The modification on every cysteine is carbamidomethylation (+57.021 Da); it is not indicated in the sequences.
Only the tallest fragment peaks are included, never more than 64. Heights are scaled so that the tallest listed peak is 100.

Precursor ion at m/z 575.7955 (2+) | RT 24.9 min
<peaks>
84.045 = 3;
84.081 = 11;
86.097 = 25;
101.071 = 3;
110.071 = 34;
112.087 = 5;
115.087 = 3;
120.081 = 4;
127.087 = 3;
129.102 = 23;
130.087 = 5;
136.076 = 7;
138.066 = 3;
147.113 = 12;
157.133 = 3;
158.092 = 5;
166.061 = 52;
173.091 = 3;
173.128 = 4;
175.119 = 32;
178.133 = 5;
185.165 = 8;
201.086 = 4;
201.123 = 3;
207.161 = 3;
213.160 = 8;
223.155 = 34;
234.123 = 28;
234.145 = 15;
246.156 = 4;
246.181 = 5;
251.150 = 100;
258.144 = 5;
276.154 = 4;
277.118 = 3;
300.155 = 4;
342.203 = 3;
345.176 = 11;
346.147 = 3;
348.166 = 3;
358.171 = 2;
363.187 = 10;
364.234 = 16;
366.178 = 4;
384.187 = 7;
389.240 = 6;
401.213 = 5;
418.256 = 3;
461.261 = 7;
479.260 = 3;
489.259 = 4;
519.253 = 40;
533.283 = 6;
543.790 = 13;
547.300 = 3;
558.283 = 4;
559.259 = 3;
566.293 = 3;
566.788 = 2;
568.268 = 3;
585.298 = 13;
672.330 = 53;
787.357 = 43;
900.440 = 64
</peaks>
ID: IHIDSPSPER
Posterior probability: 0.99
Monoisotopic mass: 1149.5778 Da
Precursor error: -1.2 ppm
Matched intensity: 61%
Measured neutral mass: 1149.576 Da
Order not fixed by the main ion series: P6-S7, P8-E9
Labelled peaks:
<peaks>
84.045 = 3 "imm(E-H2O)";
84.081 = 11 "?";
86.097 = 25 "imm(L/I)";
101.071 = 3 "?";
110.071 = 34 "imm(H)";
112.087 = 5 "imm(R-NH3)";
115.087 = 3 "?";
120.081 = 4 "?";
127.087 = 3 "?";
129.102 = 23 "?";
130.087 = 5 "?";
136.076 = 7 "?";
138.066 = 3 "?";
147.113 = 12 "?";
157.133 = 3 "?";
158.092 = 5 "y1-NH3";
166.061 = 52 "?";
173.091 = 3 "?";
173.128 = 4 "?";
175.119 = 32 "y1";
178.133 = 5 "?";
185.165 = 8 "?";
201.086 = 4 "?";
201.123 = 3 "?";
207.161 = 3 "?";
213.160 = 8 "?";
223.155 = 34 "a2";
234.123 = 28 "?";
234.145 = 15 "?";
246.156 = 4 "?";
246.181 = 5 "?";
251.150 = 100 "b2";
258.144 = 5 "?";
276.154 = 4 "?";
277.118 = 3 "?";
300.155 = 4 "?";
342.203 = 3 "?";
345.176 = 11 "?";
346.147 = 3 "?";
348.166 = 3 "?";
358.171 = 2 "?";
363.187 = 10 "?";
364.234 = 16 "b3";
366.178 = 4 "internal HID";
384.187 = 7 "y3-NH3";
389.240 = 6 "?";
401.213 = 5 "y3";
418.256 = 3 "?";
461.261 = 7 "?";
479.260 = 3 "b4";
489.259 = 4 "?";
519.253 = 40 "y9++";
533.283 = 6 "?";
543.790 = 13 "?";
547.300 = 3 "?";
558.283 = 4 "?";
559.259 = 3 "?";
566.293 = 3 "b5";
566.788 = 2 "precursor-H2O++";
568.268 = 3 "y5-NH3";
585.298 = 13 "y5";
672.330 = 53 "y6";
787.357 = 43 "y7";
900.440 = 64 "y8"
</peaks>

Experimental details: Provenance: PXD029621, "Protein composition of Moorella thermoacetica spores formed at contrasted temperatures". Taxonomy: Moorella thermoacetica ATCC 39073. The study asks how sporulation temperature affects the structure and protein composition of Moorella thermoacetica spores. Spores were produced at the optimal (55 °C) or low-limit (45 °C) temperature, and total spore protein extracts were compared by label-free shotgun proteomics on three biological replicates per temperature. Spores lysed by bead beating, proteins given a short SDS-PAGE migration and in-gel trypsin digestion; nanoLC C18 75-min gradient on a Q Exactive Plus, data-dependent HCD, label-free spectral counting. Recorded for this sample: strain: ATCC 39073; material: spores; treatment: sporulation at 55 °C; medium: meat liver agar; extract: total spore protein extract. enzyme=trypsin. Fragmentation: HCD; instrument: Exactive Plus.